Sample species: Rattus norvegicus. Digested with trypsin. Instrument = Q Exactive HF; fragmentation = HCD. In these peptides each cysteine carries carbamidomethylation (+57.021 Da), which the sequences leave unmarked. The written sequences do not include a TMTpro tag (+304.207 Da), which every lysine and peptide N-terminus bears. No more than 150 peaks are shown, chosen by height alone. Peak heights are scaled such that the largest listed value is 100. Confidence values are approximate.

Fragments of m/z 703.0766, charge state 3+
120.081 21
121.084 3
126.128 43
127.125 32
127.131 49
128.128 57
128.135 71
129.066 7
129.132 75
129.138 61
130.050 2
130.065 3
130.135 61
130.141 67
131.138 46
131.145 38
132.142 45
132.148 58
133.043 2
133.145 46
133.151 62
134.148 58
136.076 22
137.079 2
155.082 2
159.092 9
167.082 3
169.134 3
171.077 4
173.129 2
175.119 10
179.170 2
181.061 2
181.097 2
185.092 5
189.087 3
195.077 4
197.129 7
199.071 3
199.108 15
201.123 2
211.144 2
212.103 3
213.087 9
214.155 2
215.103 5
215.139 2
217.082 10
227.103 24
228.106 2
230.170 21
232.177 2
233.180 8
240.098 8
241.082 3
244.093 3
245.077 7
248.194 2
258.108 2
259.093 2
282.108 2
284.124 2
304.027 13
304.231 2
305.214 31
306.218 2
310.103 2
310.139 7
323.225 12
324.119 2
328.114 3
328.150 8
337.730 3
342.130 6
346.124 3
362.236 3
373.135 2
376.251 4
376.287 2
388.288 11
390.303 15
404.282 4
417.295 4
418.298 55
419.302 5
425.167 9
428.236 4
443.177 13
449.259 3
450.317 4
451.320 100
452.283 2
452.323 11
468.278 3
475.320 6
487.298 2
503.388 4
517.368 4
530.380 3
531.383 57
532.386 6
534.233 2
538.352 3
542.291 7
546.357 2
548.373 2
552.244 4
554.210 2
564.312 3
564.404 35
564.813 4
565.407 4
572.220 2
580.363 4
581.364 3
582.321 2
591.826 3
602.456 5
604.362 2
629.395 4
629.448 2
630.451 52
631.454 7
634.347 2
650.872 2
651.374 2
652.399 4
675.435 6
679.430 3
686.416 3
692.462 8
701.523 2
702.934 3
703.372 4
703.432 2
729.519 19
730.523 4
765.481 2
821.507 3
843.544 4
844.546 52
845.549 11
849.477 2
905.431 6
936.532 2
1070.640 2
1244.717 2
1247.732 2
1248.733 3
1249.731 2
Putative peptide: LLVVDPETDEQLK 0.99
PTMs: only the fixed ones
Chemical formula: C82[13C]14H161N17[15N]4O30
Share of listed intensity explained: 80%
Cleavages seen: 11 of 12
From protein: Na(+)/H(+) exchange regulatory cofactor NHE-RF1 (Nherf1, Q9JJ19)
Position in protein: 88-100
Species: Rattus norvegicus
Fragment matches: 126.128 -> reporter ion, 127.125 -> reporter ion, 127.131 -> reporter ion, 128.128 -> reporter ion, 128.135 -> reporter ion, 129.132 -> reporter ion, 129.138 -> reporter ion, 130.135 -> reporter ion, 130.141 -> reporter ion, 131.138 -> reporter ion, 131.145 -> reporter ion, 132.142 -> reporter ion, 132.148 -> reporter ion, 133.145 -> reporter ion, 133.151 -> reporter ion, 134.148 -> reporter ion, 185.092 -> internal-DP-CO, 189.087 -> internal-TD-CO, 199.071 -> internal-TD-H2O, 199.108 -> internal-PE-CO, 213.087 -> internal-DP, 215.103 -> internal-VD, 217.082 -> internal-TD, 227.103 -> internal-PE, 228.106 -> internal-PE 13C, 240.098 -> internal-EQ-H2O, 245.077 -> internal-DE, 258.108 -> internal-EQ, 305.214 -> cleaved tag, 306.218 -> cleaved tag 13C, 310.139 -> internal-PET-H2O, 324.119 -> internal-DPE-H2O, 328.114 -> internal-ETD-H2O, 328.150 -> internal-PET, 342.130 -> internal-DPE, 346.124 -> internal-ETD, 373.135 -> internal-DEQ, 390.303 -> a1, 418.298 -> b1, 419.302 -> b1 13C, 443.177 -> internal-DPET, 451.320 -> y1, 452.323 -> y1 13C, 503.388 -> a2, 531.383 -> b2, 532.386 -> b2 13C, 564.404 -> y2, 565.407 -> y2 13C, 572.220 -> internal-PETDE, 602.456 -> a3, 630.451 -> b3, 631.454 -> b3 13C, 675.435 -> y3-NH3, 692.462 -> y3, 701.523 -> a4, 729.519 -> b4, 730.523 -> b4 13C, 821.507 -> y4, 844.546 -> b5, 845.549 -> b5 13C, 936.532 -> y5, 1070.640 -> b7